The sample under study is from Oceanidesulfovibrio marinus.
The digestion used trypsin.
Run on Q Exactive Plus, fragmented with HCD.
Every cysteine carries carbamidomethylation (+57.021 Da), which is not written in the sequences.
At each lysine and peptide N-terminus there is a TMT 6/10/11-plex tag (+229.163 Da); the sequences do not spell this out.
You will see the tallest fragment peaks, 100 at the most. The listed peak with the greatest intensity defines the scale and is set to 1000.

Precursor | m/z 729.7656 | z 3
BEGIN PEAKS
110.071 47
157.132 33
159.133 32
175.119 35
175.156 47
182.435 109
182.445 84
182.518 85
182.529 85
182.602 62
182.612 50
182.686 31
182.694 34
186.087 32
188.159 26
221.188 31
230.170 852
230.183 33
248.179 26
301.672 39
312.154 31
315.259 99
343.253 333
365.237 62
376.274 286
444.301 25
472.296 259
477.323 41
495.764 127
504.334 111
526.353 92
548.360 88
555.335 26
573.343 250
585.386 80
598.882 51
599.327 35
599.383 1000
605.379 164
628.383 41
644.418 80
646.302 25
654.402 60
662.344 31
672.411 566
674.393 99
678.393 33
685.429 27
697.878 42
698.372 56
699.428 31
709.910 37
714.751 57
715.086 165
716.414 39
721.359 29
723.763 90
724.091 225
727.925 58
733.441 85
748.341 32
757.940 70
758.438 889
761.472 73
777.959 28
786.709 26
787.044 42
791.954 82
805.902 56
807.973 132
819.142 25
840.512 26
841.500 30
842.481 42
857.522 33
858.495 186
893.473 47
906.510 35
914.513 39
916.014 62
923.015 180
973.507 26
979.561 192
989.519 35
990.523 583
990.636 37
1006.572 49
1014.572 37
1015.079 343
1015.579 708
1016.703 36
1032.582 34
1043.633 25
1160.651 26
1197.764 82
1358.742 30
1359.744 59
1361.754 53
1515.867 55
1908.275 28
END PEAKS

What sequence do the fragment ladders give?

For the precursor at m/z 729.7656 in charge state 3+, the neutral mass is 2186.275 Da.

The y ions, taken from the C-terminus, build up from water plus a proton (19.018):
y1 376.274: +357.256 = K(+229.16)
y2 504.334: +128.060 = Q
y3 605.379: +101.045 = T
y4 733.441: +128.062 = Q
y5 893.473: +160.032 = C(+57.02)
y6 990.523: +97.050 = P
y 1515.867: +525.344 = an open gap
Remaining mass between the last y ion and MH+: 671.42 = an open gap

Start at 1.007 (a proton) and follow the b series from the N-terminus:
b1 343.253: +342.246 = L/I with the terminal +229.16
b2 472.296: +129.043 = E
b3 573.343: +101.047 = T
b4 672.411: +99.068 = V
b 1197.764: +525.353 = an open gap

Putting the steps together: LETV[525.353 Da]PCQTQK. This is not a full sequence. L is written for L/I.

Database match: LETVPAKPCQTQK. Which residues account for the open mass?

The gap of 525.353 is PAK(+229.16), calculated 525.348.
The whole peptide comes to 2186.270 Da, against 2186.275 measured.

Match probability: 0.99
Identified fragments: intact tag (230.17) | a1 (315.26) | b1 (343.25) | y1 (376.27) | a2 (444.30) | b2 (472.30) | y6^2 (495.76) | y2 (504.33) | PAK internal (526.35) | b3-H2O (555.34) | b3 (573.34) | b7^2 (599.38) | y3 (605.38) | a4 (644.42) | b4-H2O (654.40) | b4 (672.41) | y7^2 (674.39) | y8^2 (709.91) | y4-NH3 (716.41) | precursor-H2O^3 (723.76) | precursor-NH3^3 (724.09) | b9^2 (727.93) | y4 (733.44) | y9^2 (758.44) | b10^2 (791.95) | y10^2 (807.97) | b11^2 (842.48) | y11^2 (858.50) | y5 (893.47) | b12^2 (906.51) | y12^2 (923.02) | y6 (990.52) | b7 (1197.76) | y9 (1515.87)